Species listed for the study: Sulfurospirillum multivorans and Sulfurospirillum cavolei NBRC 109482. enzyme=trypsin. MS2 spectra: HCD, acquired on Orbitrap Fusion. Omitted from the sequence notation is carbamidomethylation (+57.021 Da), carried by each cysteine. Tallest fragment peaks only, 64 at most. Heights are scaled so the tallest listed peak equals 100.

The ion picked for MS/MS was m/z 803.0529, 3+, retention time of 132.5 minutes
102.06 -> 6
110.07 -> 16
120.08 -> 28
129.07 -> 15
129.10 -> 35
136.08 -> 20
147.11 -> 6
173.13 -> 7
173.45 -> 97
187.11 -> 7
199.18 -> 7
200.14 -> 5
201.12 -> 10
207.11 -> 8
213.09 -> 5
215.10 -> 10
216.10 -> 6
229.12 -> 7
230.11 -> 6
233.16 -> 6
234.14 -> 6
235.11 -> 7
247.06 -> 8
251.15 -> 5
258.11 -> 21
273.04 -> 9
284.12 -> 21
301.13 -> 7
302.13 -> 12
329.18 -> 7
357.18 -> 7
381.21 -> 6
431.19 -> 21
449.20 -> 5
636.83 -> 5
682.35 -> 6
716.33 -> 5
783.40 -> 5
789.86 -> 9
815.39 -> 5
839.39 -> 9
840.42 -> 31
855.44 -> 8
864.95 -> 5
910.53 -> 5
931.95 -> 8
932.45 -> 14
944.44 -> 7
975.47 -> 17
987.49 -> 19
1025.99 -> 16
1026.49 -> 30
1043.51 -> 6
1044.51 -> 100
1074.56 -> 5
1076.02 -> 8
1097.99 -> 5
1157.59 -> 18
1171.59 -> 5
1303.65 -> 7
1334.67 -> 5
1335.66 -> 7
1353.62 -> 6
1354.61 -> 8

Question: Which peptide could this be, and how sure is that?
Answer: {"GAEVTSGANTNAYKVEVGYDFSK": "confident, 99%"}

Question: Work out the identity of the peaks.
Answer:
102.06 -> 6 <imm(E)>
110.07 -> 16 <?>
120.08 -> 28 <imm(F)>
129.07 -> 15 <b2>
129.10 -> 35 <y1-H2O>
136.08 -> 20 <imm(Y)>
147.11 -> 6 <y1>
173.13 -> 7 <?>
173.45 -> 97 <?>
187.11 -> 7 <?>
199.18 -> 7 <?>
200.14 -> 5 <?>
201.12 -> 10 <?>
207.11 -> 8 <?>
213.09 -> 5 <?>
215.10 -> 10 <?>
216.10 -> 6 <internal SGA>
229.12 -> 7 <?>
230.11 -> 6 <a3>
233.16 -> 6 <?>
234.14 -> 6 <y2>
235.11 -> 7 <?>
247.06 -> 8 <?>
251.15 -> 5 <?>
258.11 -> 21 <b3>
273.04 -> 9 <?>
284.12 -> 21 <?>
301.13 -> 7 <?>
302.13 -> 12 <?>
329.18 -> 7 <a4>
357.18 -> 7 <b4>
381.21 -> 6 <y3>
431.19 -> 21 <?>
449.20 -> 5 <?>
636.83 -> 5 <?>
682.35 -> 6 <?>
716.33 -> 5 <y6>
783.40 -> 5 <?>
789.86 -> 9 <?>
815.39 -> 5 <y7>
839.39 -> 9 <?>
840.42 -> 31 <?>
855.44 -> 8 <?>
864.95 -> 5 <?>
910.53 -> 5 <?>
931.95 -> 8 <y17++>
932.45 -> 14 <y17++ M+1>
944.44 -> 7 <y8>
975.47 -> 17 <y18++>
987.49 -> 19 <?>
1025.99 -> 16 <y19++>
1026.49 -> 30 <y19++ M+1>
1043.51 -> 6 <y9>
1044.51 -> 100 <?>
1074.56 -> 5 <?>
1076.02 -> 8 <?>
1097.99 -> 5 <?>
1157.59 -> 18 <?>
1171.59 -> 5 <y10>
1303.65 -> 7 <?>
1334.67 -> 5 <y11>
1335.66 -> 7 <y11 M+1>
1353.62 -> 6 <?>
1354.61 -> 8 <?>
Likely co-fragmented peptide: DVSFIGFGTFSTATR (2+), giving b2 215.10, b3 302.13, b4 449.20, y6 682.35, y7 783.40, y8 840.42, y9 987.49, y10 1044.51, y11 1157.59